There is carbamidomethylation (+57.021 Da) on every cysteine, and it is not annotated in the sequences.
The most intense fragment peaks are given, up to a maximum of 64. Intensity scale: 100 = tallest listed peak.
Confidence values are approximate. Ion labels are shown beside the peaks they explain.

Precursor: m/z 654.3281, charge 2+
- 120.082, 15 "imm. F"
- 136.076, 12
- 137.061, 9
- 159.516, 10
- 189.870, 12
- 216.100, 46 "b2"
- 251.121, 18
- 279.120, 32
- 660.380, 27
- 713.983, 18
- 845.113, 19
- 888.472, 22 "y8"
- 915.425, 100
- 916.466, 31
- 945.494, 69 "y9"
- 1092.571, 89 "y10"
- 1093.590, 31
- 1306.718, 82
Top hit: SQFGDIAIDDVK
Estimated confidence: very likely, 90%
Not ruled out: none
Mods: none
Theoretical neutral mass: 1306.6405 Da
Error: +0.9 ppm
Share of listed intensity explained: 38%
Cleavages seen: 3 of 11
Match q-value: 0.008
Neutral mass: 1306.642 Da

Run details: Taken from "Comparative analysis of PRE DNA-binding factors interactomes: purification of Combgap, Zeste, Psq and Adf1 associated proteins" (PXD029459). Species sampled: Drosophila melanogaster. Sample details: strain: S2 cells; material: nuclear extract; extract: immunoprecipitation eluate. Proteins were proteolysed with trypsin. Spectra from Orbitrap Fusion Lumos.